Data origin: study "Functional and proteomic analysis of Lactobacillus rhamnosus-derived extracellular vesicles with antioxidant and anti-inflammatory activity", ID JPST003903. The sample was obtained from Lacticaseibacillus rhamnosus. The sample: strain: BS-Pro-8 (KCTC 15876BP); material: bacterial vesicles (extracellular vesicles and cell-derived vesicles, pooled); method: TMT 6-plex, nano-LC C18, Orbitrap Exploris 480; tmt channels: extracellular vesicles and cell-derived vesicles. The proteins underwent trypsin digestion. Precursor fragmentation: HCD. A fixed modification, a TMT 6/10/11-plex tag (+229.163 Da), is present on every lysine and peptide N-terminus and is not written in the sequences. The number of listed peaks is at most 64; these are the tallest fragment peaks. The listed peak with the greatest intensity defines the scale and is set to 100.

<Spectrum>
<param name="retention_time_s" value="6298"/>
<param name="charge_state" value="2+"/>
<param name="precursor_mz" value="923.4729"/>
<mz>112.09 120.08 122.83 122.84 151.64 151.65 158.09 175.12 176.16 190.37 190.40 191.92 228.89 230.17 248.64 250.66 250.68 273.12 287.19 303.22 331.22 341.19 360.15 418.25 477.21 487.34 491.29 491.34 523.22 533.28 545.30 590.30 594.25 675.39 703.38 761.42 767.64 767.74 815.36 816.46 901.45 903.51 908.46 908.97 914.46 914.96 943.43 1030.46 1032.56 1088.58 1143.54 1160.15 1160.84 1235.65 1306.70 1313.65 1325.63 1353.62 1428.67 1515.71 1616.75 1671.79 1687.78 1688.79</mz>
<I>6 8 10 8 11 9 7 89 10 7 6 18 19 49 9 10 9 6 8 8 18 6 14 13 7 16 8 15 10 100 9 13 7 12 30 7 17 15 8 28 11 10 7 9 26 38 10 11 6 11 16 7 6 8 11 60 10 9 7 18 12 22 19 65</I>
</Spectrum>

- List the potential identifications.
    TSDGLLSQGFAYSDR - 90%

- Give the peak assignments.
  immonium R-NH3 (112.09), immonium F (120.08), y1-NH3 (158.09), y1 (175.12), whole tag (230.17), y2-NH3 (273.12), a1 (303.22), b1 (331.22), y3-NH3 (360.15), b2 (418.25), y4-NH3 (523.22), b3 (533.28), b4 (590.30), y5-NH3 (594.25), a5 (675.39), b5 (703.38), y7 (815.36), b6 (816.46), b7 (903.51), parent-H2O^2 (914.46), parent-NH3^2 (914.96), y8 (943.43), y9 (1030.46), b9 (1088.58), y10 (1143.54), b10 (1235.65), b11 (1306.70), y12 (1313.65), y13 (1428.67), y14 (1515.71)

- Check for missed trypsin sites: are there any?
  None present.